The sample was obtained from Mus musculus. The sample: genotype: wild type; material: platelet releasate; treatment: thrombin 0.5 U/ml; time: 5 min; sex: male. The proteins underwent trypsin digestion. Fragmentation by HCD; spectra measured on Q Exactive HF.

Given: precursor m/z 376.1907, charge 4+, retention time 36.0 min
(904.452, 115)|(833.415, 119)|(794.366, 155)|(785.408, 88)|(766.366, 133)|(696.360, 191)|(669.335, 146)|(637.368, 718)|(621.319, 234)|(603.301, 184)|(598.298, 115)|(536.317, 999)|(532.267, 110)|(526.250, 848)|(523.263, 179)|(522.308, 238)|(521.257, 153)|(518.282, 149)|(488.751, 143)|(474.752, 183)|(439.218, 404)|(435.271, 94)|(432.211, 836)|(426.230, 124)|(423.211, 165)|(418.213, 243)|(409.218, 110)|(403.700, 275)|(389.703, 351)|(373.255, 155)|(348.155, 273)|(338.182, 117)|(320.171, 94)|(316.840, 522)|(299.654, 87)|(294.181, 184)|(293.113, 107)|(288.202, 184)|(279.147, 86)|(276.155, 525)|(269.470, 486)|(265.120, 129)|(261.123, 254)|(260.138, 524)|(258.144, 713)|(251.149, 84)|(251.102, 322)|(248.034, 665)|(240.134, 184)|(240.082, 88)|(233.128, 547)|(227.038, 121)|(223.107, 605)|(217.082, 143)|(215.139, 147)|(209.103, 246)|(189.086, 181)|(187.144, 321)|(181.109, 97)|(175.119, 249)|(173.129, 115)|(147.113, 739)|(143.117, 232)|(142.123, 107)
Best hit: PYSLHAHGLSYEK [very high, 99%]
Mods: none | Chemical formula: C69H100N18O20 | Error: -1.6 ppm | Bond coverage: 11 of 12 | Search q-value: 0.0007 | Species: Mus musculus | Measured neutral mass: 1500.734 Da
Annotation: y4 = 526.250; b8^2 = 432.211; y1 = 147.113; y2-H2O = 258.144; internal-YS-CO = 223.107; a2 = 233.128; y2 = 276.155; b7^3 = 269.470; y3 = 439.218; internal-YS = 251.102; b7^2 = 403.700; b3 = 348.155; b2 = 261.123; internal-HA = 209.103; y11^2 = 621.319; y6 = 696.360; b10-H2O^2 = 523.263; y9^2 = 521.257; b6 = 669.335; b9^2 = 488.751; internal-YE-CO = 265.120; y7 = 833.415; internal-SLH = 338.182; y8 = 904.452; b5 = 598.298; b10^2 = 532.267; internal-SLHA = 409.218; internal-YE = 293.113; internal-HA-CO = 181.109; y5^2 = 320.171; b5^2 = 299.654; internal-LH = 251.149